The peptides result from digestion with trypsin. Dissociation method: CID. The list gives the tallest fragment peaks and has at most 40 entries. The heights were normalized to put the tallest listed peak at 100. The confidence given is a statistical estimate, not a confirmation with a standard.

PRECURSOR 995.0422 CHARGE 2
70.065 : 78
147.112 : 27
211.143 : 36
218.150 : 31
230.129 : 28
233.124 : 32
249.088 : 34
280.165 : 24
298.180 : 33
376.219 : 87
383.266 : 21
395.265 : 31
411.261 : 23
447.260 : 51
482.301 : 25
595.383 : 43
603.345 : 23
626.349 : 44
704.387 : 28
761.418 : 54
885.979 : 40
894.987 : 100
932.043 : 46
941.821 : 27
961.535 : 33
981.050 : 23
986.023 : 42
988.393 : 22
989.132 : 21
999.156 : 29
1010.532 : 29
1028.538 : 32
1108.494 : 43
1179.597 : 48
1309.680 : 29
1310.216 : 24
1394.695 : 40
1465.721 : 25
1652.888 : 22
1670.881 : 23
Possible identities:
#1 ISPLLASQSMSIGTQVGTAK, 0.99
Modified residues: none
Formula: C85H149N23O29S
Backbone bonds with an ion: 14 of 19
Observed mass: 1988.070 Da
Order not fixed by the main ion series: I1-S2, S7-Q8, S9-M10, S11-I12, Q15-V16
Annotation:
- y(1), 147.11
- y(2), 218.15
- y(4), 376.22
- y(6), 603.35
- y(7), 704.39
- y(8), 761.42
- y(10), 961.54
- y(12), 1179.60
- y(14), 1394.70
- y(15), 1465.72
- y(18)++, 894.99
- b(3), 298.18
- b(4), 411.26
- b(6), 595.38
- b(10), 1028.54
- b(17), 1670.88
- y(18)-H2O++, 885.98
- b(3)-H2O, 280.17
- b(10)-H2O, 1010.53
- b(17)-H2O, 1652.89
- a(4), 383.27
- p-H2O++, 986.02
- internal PL, 211.14
- internal PLLA, 395.27
- internal PLLAS, 482.30
- Imm-P, 70.07